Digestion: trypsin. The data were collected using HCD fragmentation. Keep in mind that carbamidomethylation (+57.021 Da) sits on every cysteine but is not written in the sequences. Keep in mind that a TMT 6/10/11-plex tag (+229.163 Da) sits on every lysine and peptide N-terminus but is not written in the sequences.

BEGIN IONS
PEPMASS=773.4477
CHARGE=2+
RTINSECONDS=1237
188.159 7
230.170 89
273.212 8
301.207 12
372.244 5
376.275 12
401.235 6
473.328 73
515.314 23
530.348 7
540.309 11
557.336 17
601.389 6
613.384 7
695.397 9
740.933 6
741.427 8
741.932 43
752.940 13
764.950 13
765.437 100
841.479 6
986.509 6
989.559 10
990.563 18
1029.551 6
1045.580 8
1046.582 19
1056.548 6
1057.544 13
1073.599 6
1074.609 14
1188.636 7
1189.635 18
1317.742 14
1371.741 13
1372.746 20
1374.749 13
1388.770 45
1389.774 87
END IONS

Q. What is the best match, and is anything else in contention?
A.
1. GNRPGYAGAPK [very high, 99%]

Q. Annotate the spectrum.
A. 230.170: cleaved tag, 376.275: y1, 401.235: b2, 473.328: y2, 540.309: b3-17, 557.336: b3, 601.389: y4, 989.559: y8, 1056.548: b9-17

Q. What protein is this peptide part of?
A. Lupus La protein homolog (Ssb, P32067, Mus musculus), residues 357 to 367.